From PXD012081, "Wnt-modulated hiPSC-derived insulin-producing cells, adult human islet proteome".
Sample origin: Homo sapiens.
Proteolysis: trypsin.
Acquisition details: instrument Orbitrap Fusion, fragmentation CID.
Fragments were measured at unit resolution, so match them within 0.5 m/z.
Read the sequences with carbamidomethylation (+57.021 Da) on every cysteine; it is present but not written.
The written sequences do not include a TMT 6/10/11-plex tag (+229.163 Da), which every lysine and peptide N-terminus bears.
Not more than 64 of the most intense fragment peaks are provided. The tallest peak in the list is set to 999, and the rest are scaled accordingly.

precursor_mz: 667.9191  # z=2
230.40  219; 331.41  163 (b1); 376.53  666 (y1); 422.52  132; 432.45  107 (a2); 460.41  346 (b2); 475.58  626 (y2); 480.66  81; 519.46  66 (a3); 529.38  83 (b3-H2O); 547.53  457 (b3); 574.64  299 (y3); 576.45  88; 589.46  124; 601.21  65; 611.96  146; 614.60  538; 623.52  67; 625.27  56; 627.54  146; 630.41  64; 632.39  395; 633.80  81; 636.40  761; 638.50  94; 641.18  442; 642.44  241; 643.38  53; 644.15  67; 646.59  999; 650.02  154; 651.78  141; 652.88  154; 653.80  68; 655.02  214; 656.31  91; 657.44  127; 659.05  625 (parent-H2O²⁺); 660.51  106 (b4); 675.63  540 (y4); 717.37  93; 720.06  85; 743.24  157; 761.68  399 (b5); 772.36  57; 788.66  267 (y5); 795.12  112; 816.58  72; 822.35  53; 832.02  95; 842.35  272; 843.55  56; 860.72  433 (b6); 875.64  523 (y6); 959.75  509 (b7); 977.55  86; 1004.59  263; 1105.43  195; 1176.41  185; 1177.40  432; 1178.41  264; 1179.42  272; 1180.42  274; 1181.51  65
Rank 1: TESITVVK - almost certain, 99%
Calculated monoisotopic mass: 1333.8223 Da; Precursor mass error: +1.0 ppm; Matched intensity: 41%; Backbone bonds with an ion: 7 of 7; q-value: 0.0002